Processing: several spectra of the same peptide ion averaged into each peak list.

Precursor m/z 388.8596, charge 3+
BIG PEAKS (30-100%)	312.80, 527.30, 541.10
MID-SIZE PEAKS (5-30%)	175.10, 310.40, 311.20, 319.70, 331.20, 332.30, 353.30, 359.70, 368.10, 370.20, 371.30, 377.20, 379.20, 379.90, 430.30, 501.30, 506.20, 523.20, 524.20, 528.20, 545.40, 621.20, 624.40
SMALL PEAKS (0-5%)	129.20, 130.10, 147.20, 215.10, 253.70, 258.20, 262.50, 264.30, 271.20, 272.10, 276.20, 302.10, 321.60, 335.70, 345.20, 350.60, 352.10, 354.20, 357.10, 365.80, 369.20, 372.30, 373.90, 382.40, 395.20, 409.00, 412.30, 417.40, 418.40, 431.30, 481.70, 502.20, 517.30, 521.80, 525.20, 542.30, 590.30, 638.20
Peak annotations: y(1) +K = 147.20 | y(3) +SP = 331.20 | y(4) +V = 430.30 | y(5) +P = 527.30 | y(6) +P = 624.40 | y(6)^2+ = 312.80 | y(7)^2+ +N = 370.20 | b(5) = 541.10 | b(6) +P = 638.20 | b(6)^2+ = 319.70 | b(7)^2+ +P = 368.10 | y(1)-NH3 = 130.10 | y(4)-H2O = 412.30 | b(5)-H2O = 523.20 | b(5)-NH3 = 524.20 | a(2) = 175.10 | y(4) iso1 = 431.30 | y(5) iso1 = 528.20
Matches:
1. DSHSNPPVSPK	99%
Modified residues: none | Theoretical neutral mass: 1163.5571 Da | Share of listed intensity explained: 58% | Backbone bonds with an ion: 6 of 10 | Organism: Schizosaccharomyces pombe

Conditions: The sample under study is from Schizosaccharomyces pombe. The experiment used CID for fragmentation. The fragment scans are low resolution (about ±0.5 m/z).